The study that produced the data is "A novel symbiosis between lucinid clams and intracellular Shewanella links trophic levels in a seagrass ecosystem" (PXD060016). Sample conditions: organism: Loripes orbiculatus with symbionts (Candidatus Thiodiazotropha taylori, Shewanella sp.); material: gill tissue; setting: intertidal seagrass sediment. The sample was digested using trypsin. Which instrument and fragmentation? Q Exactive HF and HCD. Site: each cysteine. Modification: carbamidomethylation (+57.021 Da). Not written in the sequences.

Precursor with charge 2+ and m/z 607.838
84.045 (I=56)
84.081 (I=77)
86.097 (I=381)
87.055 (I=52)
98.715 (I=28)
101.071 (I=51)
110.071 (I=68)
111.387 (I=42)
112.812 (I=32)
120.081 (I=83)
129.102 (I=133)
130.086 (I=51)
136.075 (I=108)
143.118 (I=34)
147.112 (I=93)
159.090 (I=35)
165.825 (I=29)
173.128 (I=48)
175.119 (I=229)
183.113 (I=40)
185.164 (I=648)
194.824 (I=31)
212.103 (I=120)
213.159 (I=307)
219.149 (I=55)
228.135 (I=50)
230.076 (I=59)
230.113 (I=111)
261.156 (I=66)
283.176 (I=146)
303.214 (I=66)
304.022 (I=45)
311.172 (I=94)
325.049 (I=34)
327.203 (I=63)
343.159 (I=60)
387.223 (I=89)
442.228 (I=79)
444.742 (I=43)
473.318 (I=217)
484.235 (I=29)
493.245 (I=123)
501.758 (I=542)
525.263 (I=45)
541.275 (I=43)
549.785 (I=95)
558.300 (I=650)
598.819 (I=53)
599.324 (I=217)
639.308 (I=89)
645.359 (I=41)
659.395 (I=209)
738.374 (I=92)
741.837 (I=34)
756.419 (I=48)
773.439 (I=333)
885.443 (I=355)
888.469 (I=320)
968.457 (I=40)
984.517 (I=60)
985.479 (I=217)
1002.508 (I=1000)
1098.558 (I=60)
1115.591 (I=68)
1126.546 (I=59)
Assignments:
84.08: immonium K-NH3
86.10: immonium L/I
87.06: immonium N
159.09: immonium W
175.12: y1+
185.16: a2+
213.16: b2+
228.14: LN internal
230.08: ND internal
303.21: y2+
327.20: b3+
343.16: LND internal
387.22: y6++
442.23: b4+
444.74: y7++
473.32: y4+
493.25: y8-NH3++
501.76: y8++
549.79: y9-NH3++
558.30: y9++
599.32: p-NH3++
659.40: y5+
756.42: y6-NH3+
773.44: y6+
888.47: y7+
985.48: y8-NH3+
1002.51: y8+
1098.56: y9-NH3+
1115.59: y9+
Putative IDs:
1) VLNDNWGIKR 0.99
Formula: C54H87N17O15
Share of listed intensity explained: 71%
Bond coverage: 8 of 9
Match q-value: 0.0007
Measured neutral mass: 1213.661 Da
Order not fixed by the main ion series: G7-I8